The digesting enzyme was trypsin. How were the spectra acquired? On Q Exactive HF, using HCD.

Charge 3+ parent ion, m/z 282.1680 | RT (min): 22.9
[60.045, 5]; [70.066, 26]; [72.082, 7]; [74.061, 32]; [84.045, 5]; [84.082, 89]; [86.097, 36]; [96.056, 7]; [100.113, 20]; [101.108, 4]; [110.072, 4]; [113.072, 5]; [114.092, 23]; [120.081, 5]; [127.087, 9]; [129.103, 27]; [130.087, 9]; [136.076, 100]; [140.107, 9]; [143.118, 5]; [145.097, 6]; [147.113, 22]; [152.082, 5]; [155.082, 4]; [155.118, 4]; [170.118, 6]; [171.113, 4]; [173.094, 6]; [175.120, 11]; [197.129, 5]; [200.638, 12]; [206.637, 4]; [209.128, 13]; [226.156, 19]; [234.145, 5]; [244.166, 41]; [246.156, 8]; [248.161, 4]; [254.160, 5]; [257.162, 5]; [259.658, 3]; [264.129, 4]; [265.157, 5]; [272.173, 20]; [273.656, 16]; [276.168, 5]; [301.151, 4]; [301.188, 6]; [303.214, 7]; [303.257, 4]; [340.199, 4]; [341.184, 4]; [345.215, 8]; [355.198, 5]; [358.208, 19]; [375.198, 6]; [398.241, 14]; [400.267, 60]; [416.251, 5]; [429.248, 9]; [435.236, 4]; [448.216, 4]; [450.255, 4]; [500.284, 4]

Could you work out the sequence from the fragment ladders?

A precursor at m/z 282.1680 with charge 3+ means a neutral mass of 843.482 Da.

y-ion ladder, read starting at the C-terminus, from H2O plus a proton (19.018):
y1 147.113: +128.095 = K
y2 244.166: +97.053 = P
y3 345.215: +101.049 = T
y4 416.251: +71.036 = A
Delta (MH+ - last y): 428.24 = unidentified residues

b ions, from the N-terminus, starting at a proton (1.007):
b? 301.188: +300.181 = unidentified residues
b? 358.208: +57.020 = G
b? 429.248: +71.040 = A
b? 500.284: +71.036 = A
Remainder from the last b ion to MH+ minus water: 326.19 = unidentified residues

These steps get as far as <300.181>GAATPK, leaving the gaps open.

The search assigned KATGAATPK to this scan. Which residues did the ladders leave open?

Gap 300.181 -> KAT (300.180)
Calculated mass 843.481 Da; observed 843.482 Da.

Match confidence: very high, 99%
Interpreted peaks: imm K-NH3 = 84.082 | y2 = 244.166 | y1 2+ = 74.061 | y1-H2O = 129.103 | imm P = 70.066 | y1 = 147.113 | y2-H2O = 226.156 | b4 = 358.208 | y4-H2O = 398.241 | b5 = 429.248 | y1-NH3 = 130.087 | y3 = 345.215 | b3 = 301.188 | y4 = 416.251 | p-H2O 3+ = 276.168 | b4-H2O = 340.199 | b6 = 500.284 | a1 = 101.108 | internal ATGA = 301.151 | b4-NH3 = 341.184